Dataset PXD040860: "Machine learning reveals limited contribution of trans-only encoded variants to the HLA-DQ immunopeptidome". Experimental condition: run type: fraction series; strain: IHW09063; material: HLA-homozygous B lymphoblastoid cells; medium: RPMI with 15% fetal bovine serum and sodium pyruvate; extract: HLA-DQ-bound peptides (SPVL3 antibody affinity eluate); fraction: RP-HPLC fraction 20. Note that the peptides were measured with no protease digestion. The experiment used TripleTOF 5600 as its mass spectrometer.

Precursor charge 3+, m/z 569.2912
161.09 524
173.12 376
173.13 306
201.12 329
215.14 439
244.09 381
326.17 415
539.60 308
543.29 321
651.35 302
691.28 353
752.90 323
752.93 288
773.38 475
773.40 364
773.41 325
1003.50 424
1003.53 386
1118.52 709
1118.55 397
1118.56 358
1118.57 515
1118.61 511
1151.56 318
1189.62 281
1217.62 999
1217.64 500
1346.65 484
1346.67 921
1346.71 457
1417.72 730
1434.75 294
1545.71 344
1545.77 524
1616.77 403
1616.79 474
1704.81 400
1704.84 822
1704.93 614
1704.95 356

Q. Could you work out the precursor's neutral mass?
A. Taking the proton mass 1.00728 off the m/z and then multiplying by 3 gives 1704.852 Da.

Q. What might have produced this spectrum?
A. LTEAQKGFQDVEAQAA
Match probability: 99%

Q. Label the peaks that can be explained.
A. {"y(2)": 161.09, "b(2)": 215.14, "b(3)-H2O": 326.17, "b(5)": 543.29, "b(14)(2+)": 773.38, "b(9)": 1003.53, "b(10)": 1118.55, "a(11)": 1189.62, "b(11)": 1217.62, "b(12)": 1346.67, "b(13)": 1417.72, "b(14)": 1545.77, "b(15)": 1616.79}

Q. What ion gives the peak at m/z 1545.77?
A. m/z: 1545.77 | Ion: b(14) | Description: the first 14 residues (LTEAQKGFQDVEAQ), charge 1+

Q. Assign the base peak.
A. m/z: 1217.62 | Ion: b(11) | Description: the first 11 residues (LTEAQKGFQDV), charge 1+

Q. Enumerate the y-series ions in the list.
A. y2.